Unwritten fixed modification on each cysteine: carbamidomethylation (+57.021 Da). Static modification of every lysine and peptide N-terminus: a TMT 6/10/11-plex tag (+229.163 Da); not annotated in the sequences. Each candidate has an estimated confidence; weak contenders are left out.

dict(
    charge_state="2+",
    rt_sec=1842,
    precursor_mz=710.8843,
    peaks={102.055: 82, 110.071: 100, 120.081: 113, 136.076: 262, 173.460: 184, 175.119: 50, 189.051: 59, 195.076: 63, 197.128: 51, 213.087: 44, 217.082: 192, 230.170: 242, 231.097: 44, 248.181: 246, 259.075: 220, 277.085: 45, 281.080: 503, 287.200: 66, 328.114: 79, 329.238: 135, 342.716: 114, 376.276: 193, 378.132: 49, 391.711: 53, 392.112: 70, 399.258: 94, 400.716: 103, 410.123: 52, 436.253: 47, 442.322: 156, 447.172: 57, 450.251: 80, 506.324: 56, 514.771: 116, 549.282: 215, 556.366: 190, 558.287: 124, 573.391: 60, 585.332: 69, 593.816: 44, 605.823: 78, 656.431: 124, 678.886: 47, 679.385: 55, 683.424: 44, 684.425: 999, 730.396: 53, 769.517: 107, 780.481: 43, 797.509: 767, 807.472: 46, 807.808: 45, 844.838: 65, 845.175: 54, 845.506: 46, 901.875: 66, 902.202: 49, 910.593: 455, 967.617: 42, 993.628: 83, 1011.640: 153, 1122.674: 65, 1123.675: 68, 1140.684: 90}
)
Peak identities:
281.080,y2 +M[Oxidation]D
410.123,y3 +E
329.238,b1 +V
442.322,b2 +I
556.366,b3 +N
684.425,b4 +Q
797.509,b5 +I
910.593,b6 +L
1011.640,b7 +T
1140.684,b8 +E
217.082,y2-64
392.112,y3-18
447.172,y4-64
780.481,b5-17
993.628,b7-18
1122.674,b8-18
656.431,a4
769.517,a5
678.886,parent-64^2+
213.087,int. TE-18
231.097,int. TE
259.075,int. EM[Oxidation]-18
277.085,int. EM[Oxidation]
378.132,int. TEM[Oxidation]
102.055,Imm-E
230.170,whole tag
679.385,parent-64^2+ isotope
1123.675,b8-18 isotope
Assignment: VINQILTEM[Oxidation]D
Reliability: very high
Mods: oxidation on M9 | Formula: C58[13C]4H106N13[15N]O21S | Explained intensity: 61% | Bond coverage: 8 of 9 | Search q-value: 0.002 | From protein: Transitional endoplasmic reticulum ATPase (VCP, P55072) | Peptide ends: one end was not made by the enzyme | Residues whose order the peaks leave open: M9-D10

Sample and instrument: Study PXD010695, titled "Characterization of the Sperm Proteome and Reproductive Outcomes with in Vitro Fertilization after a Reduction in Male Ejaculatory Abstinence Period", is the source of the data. Species of origin: Homo sapiens. Sample details: material: sperm from semen; clinical group: normal. Digestion of the proteins employed trypsin. The measurements used Orbitrap Fusion as the mass spectrometer and HCD for fragmentation.